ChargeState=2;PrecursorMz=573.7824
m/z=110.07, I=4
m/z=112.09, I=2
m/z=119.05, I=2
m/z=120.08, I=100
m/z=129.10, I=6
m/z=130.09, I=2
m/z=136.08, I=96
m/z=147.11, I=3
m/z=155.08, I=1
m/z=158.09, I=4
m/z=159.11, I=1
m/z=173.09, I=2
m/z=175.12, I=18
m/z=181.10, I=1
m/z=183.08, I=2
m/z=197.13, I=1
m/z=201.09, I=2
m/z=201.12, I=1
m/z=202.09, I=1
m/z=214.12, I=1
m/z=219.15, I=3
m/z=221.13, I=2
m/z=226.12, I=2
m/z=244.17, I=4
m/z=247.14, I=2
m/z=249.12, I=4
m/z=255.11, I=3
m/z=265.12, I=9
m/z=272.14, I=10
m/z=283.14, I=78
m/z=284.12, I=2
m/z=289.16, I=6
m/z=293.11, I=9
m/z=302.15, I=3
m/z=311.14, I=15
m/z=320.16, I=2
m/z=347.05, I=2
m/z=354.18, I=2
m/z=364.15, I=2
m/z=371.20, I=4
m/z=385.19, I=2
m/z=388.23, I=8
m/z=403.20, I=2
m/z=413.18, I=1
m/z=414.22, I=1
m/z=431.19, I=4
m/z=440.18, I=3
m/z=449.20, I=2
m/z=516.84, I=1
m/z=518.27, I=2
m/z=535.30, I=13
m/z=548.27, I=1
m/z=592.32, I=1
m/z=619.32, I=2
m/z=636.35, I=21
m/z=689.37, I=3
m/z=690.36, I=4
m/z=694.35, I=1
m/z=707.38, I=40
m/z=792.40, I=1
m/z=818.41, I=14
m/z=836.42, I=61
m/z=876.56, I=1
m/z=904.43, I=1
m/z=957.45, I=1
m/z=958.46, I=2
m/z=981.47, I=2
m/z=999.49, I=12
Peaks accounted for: y1 +R = 175.12; y2 +N = 289.16; y3 +V = 388.23; y4 +F = 535.30; y5 +T = 636.35; y6 +A = 707.38; y7 +E = 836.42; y8 +Y = 999.49; b2 +FY = 311.14; b3 +E = 440.18; y1-NH3 = 158.09; y2-NH3 = 272.14; y3-NH3 = 371.20; y4-NH3 = 518.27; y5-NH3 = 619.32; y6-H2O = 689.37; y6-NH3 = 690.36; y7-H2O = 818.41; a2 = 283.14; internal AT-H2O = 155.08; internal AT = 173.09; internal EA-H2O = 183.08; internal EA = 201.09; internal VN = 214.12; internal FV-CO = 219.15; internal TF-CO = 221.13; internal FV = 247.14; internal TF = 249.12; internal YE-CO = 265.12; internal YE = 293.11; internal ATF-H2O = 302.15; internal ATF = 320.16; internal YEA = 364.15; internal EATF = 449.20; imm. R-NH3 = 112.09; imm. F = 120.08; imm. Y = 136.08
Proposed peptide: FYEATFVNR
Match confidence: 0.99
Mods: none; Theoretical neutral mass: 1145.5506 Da; Species: Spodoptera frugiperda; Observed mass: 1145.550 Da; Order taken from the database: none

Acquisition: Species in the dataset: Spodoptera frugiperda and Trichoplusia ni. Sample conditions: strain: Sf21; material: cells; extract: tryptic peptides, high pH reversed-phase prefractionated; method: MaxQuant Andromeda peak list, HCD FTMS. The peptides result from digestion with trypsin. Note that fragments of known charge are reported as if singly charged.